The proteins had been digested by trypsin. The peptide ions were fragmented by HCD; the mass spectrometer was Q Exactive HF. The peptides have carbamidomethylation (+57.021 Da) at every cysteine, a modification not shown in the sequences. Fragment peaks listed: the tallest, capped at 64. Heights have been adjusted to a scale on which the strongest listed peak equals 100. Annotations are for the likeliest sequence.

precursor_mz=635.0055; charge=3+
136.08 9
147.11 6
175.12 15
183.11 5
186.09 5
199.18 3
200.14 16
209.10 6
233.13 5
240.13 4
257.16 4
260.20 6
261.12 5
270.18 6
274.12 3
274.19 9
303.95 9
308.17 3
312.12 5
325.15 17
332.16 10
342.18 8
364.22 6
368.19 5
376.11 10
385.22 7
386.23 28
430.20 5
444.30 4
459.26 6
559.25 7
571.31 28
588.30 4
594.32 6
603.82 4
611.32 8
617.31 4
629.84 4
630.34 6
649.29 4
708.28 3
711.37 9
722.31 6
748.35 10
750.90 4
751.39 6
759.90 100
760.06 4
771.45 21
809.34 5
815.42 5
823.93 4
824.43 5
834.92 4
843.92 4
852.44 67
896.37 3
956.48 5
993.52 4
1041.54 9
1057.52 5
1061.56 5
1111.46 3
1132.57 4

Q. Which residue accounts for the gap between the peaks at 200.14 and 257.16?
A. The match is glycine (G): gap 57.02, residue mass 57.02.

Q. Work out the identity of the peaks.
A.
- imm Y, 136.08
- y1, 175.12
- b2-NH3, 183.11
- internal GQ, 186.09
- b2, 200.14
- b5-NH3²⁺, 233.13
- b3-NH3, 240.13
- b3, 257.16
- internal PY, 261.12
- internal PYA, 332.16
- b4-NH3, 368.19
- b4, 385.22
- y6²⁺, 386.23
- y3, 444.30
- y10²⁺, 594.32
- y16³⁺, 611.32
- b12²⁺, 617.31
- y11²⁺, 629.84
- y11²⁺+i, 630.34
- y12²⁺, 711.37
- y13-H2O²⁺, 750.90
- y13-NH3²⁺, 751.39
- y13²⁺, 759.90
- y6, 771.45
- y14-NH3²⁺, 815.42
- y14²⁺, 823.93
- y14²⁺+i, 824.43
- y15-NH3²⁺, 843.92
- y15²⁺, 852.44
- y8-NH3, 956.48
- y9-NH3, 1057.52
- b11, 1132.57

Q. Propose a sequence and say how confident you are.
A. AKGQPYAITSDTPELRR
Match probability: 99%
Runners-up: nothing close